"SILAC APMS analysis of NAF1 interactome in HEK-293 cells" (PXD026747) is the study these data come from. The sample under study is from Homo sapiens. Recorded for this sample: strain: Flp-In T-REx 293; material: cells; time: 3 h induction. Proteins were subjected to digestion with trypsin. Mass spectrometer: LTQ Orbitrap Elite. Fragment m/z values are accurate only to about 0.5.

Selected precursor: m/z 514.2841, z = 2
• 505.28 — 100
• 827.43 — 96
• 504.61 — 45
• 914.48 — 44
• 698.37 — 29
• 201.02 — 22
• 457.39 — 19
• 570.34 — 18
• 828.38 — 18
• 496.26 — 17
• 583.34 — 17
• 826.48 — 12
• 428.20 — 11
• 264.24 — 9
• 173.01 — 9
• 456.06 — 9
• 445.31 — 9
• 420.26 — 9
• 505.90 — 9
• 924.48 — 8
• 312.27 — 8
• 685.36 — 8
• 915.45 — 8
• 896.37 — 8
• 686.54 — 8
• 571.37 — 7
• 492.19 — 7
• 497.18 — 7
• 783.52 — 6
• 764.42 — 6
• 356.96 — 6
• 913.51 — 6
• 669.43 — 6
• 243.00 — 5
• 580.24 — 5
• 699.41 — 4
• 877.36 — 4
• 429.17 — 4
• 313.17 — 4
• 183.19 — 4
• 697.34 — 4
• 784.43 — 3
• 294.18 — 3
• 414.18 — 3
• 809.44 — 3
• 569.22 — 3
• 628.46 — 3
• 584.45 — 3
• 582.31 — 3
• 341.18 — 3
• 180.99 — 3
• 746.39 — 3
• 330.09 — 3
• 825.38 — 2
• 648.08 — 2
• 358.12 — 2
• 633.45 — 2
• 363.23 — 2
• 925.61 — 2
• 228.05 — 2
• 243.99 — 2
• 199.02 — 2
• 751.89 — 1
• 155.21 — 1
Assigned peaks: 264.24 y2 +LK[+4.0251], 363.23 y3 +V, 420.26 y4 +G, 583.34 y5 +Y, 698.37 y6 +D, 827.43 y7 +E, 414.18 y7^2, 914.48 y8 +S, 201.02 b2 +LS, 330.09 b3 +E, 445.31 b4 +D, 764.42 b7 +YGV, 877.36 b8 +L, 809.44 y7-H2O, 896.37 y8-H2O, 183.19 b2-H2O, 312.27 b3-H2O, 746.39 b7-H2O, 173.01 a2, 580.24 a5, 505.28 precursor-H2O^2, 584.45 y5 13C, 699.41 y6 13C, 828.38 y7 13C, 915.45 y8 13C
Best hit: LSEDYGVLK[+4.0251] (prob. 0.99)
Modifications: a SILAC label on K9; Error: +0.1 ppm; Intensity explained: 61%; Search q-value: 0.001; From protein: Peroxiredoxin-2 (PRDX2, P32119); Protein positions: 111-119; Species: Homo sapiens; Precursor neutral mass: 1026.554 Da; Residues whose order the peaks leave open: none